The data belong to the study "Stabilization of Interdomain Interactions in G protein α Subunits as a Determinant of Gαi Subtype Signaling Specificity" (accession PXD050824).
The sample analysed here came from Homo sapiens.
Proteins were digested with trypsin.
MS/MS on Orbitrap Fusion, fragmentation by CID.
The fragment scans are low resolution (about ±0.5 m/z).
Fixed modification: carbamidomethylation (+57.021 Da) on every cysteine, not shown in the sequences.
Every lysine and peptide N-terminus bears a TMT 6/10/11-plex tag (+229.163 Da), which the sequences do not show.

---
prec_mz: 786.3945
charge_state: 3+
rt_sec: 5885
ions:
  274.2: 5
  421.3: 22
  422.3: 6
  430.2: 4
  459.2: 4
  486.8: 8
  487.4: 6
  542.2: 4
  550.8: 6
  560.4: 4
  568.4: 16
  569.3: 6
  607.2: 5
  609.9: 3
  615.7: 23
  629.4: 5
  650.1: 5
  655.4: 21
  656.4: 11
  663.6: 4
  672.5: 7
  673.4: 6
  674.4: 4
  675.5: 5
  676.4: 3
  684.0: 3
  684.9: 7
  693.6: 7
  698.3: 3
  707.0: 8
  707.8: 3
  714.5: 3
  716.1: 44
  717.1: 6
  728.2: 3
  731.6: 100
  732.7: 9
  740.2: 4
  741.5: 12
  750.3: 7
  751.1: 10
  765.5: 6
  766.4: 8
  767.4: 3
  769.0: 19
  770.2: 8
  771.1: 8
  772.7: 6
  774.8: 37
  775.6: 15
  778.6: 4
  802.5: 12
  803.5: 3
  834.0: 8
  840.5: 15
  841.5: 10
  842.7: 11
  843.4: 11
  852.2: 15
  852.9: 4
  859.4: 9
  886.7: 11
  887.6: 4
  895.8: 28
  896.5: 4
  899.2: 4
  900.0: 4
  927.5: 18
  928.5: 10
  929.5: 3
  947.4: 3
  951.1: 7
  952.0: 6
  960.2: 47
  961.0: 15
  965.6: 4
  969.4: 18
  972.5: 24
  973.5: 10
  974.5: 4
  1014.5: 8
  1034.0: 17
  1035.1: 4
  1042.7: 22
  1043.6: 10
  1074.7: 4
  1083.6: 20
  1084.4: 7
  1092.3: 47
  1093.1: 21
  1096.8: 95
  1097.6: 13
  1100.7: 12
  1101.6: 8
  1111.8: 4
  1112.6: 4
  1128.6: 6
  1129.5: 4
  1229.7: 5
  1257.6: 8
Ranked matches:
#1 TQSQQGLQENSSGQSFFVR, probability 99%
Mods: only the fixed ones
Chemical formula: C97[13C]4H158N29[15N]O35
Calculated monoisotopic mass: 2356.1610 Da
Mass error: +0.3 ppm
Backbone bonds with an ion: 14 of 18
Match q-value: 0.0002
Protein match: B-cell receptor CD22 (CD22, P20273)
Protein positions: 715-733
Protein's organism: Homo sapiens
Measured neutral mass: 2356.162 Da
Order not shown by the fragments: T1-Q4, G13-Q14
Fragment annotation: 274.2 y2, 421.3 y3, 568.4 y4, 655.4 y5, 840.5 y7, 927.5 y8, 1014.5 y9, 1128.6 y10, 1257.6 y11, 629.4 y11^2+, 778.6 y14^2+, 842.7 y15^2+, 802.5 b5, 859.4 b6, 972.5 b7, 1100.7 b8, 1229.7 b9, 716.1 b11^2+, 852.2 b14^2+, 895.8 b15^2+, 1042.7 b17^2+, 1092.3 b18^2+, 765.5 y6-18, 766.4 y6-17, 707.0 b11-18^2+, 960.2 b16-18^2+, 422.3 y3 M+1, 569.3 y4 M+1, 767.4 y6-17 M+1, 803.5 b5 M+1, 928.5 y8 M+1, 973.5 b7 M+1, 1101.6 b8 M+1, 1129.5 y10 M+1